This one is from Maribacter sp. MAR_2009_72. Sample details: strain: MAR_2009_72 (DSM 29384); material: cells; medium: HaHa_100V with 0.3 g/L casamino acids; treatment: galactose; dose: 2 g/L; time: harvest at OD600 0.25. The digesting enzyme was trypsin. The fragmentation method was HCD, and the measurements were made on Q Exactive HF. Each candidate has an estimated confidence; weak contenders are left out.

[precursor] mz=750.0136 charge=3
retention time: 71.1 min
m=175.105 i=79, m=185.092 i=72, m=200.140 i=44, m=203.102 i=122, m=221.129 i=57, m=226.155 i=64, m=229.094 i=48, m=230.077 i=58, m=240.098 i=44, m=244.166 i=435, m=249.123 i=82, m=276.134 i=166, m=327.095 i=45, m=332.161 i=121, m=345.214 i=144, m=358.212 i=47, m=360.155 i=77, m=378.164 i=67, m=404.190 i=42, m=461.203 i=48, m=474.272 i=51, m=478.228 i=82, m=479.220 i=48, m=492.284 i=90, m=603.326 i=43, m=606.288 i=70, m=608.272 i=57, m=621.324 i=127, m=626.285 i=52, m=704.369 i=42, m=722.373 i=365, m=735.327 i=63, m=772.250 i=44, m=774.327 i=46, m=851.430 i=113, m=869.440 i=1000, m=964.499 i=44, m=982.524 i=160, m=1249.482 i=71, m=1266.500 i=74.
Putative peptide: TTFQQQ[Deamidated]GMDNNIFTEFTPK, likely, 70% or TTFQQQGMDNN[Deamidated]IFTEFTPK, long shot, 10% or TTFQQQGMDN[Deamidated]NIFTEFTPK, long shot, 10%
Localization is not certain.
Neutral mass: 2247.019 Da
Peak labels (first sequence):
a2+	175.105
b2-H2O+	185.092
b2+	203.102
int TF-CO	221.129
y2-H2O+	226.155
int NN	229.094
int DN	230.077
y2+	244.166
int TF	249.123
int FQ	276.134
b3-H2O+	332.161
y3+	345.214
int FTE-H2O	360.155
int FTE	378.164
int FQQ	404.190
b4-NH3+	461.203
y4-H2O+	474.272
b4+	478.228
y4+	492.284
b5+	606.288
y5+	621.324
y6-H2O+	704.369
y6+	722.373
b6+	735.327
y7-H2O+	851.430
y7+	869.440
y8+	982.524
b11-NH3+	1249.482
b11+	1266.500